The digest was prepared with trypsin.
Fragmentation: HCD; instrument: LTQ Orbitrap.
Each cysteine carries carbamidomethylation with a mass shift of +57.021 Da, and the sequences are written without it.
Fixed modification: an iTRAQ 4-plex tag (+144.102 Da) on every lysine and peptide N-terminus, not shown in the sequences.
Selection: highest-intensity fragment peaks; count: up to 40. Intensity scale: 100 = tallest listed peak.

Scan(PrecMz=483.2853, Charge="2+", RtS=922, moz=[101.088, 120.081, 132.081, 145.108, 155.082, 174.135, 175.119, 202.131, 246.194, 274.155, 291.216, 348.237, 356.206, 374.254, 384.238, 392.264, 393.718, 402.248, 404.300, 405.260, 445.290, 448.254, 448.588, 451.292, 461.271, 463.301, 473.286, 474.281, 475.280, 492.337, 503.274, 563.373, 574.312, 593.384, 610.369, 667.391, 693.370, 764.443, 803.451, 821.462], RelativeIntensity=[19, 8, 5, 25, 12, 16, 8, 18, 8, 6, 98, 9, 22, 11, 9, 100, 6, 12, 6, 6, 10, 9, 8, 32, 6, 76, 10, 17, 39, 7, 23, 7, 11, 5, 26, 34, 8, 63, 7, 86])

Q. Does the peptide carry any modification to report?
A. No, nothing to report.

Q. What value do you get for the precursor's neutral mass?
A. 964.556 Da = 2 × (m/z − 1.00728).

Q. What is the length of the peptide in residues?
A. The peptide is 7 residues long.

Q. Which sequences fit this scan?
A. GPGFATK
Estimated confidence: 99%

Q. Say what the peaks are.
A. 120.081 -> immonium F, 145.108 -> intact tag, 155.082 -> internal PG, 174.135 -> a1+, 202.131 -> b1+, 291.216 -> y1+, 356.206 -> b3+, 374.254 -> y2-H2O+, 392.264 -> y2+, 445.290 -> y3-H2O+, 463.301 -> y3+, 474.281 -> precursor-H2O++, 475.280 -> a4+, 503.274 -> b4+, 574.312 -> b5+, 610.369 -> y4+, 667.391 -> y5+, 764.443 -> y6+

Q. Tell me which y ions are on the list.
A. y1, y2, y3, y4, y5 and y6.